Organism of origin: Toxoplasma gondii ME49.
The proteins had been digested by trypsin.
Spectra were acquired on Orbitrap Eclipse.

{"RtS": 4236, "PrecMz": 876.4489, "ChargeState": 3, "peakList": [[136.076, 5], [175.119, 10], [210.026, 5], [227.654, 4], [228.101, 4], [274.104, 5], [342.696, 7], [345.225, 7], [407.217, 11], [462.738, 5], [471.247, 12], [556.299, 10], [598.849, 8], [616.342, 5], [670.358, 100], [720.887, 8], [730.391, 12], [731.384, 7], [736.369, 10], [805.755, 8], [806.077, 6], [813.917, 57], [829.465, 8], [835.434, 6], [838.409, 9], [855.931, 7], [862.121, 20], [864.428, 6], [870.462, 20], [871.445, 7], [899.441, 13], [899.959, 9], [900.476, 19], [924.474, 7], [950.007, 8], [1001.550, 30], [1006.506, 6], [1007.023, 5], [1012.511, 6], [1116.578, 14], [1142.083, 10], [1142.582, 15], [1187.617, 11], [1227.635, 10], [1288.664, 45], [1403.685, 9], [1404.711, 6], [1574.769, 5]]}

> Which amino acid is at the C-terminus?
R, that is, arginine.

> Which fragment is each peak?
| m/z | ion |
|---|---|
| 175.12 | y1 |
| 342.70 | b5++ |
| 345.23 | y3 |
| 407.22 | b6++ |
| 462.74 | b7-NH3++ |
| 471.25 | b7++ |
| 556.30 | b9++ |
| 616.34 | y6 |
| 670.36 | b11++ |
| 720.89 | b12++ |
| 730.39 | y7 |
| 813.92 | b14++ |
| 829.47 | y8 |
| 835.43 | y17-NH3++ |
| 855.93 | b15-NH3++ |
| 864.43 | b15++ |
| 870.46 | p-H2O+++ |
| 899.44 | y18-NH3++ |
| 899.96 | b16++ |
| 900.48 | y9 |
| 924.47 | b7-NH3 |
| 1001.55 | y10 |
| 1006.51 | b18++ |
| 1116.58 | y11 |
| 1142.08 | b21++ |
| 1142.58 | b21++ isotope |
| 1187.62 | y12 |
| 1227.64 | y23-NH3++ |
| 1288.66 | y13 |
| 1403.69 | y14 |

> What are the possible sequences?
RRELEEQLGIDTADTAVNAAEVAR
Estimated probability: 99%

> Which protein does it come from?
TMEM205-like domain-containing protein (TGME49_209720, A0A125YSM4), residues 147 to 170.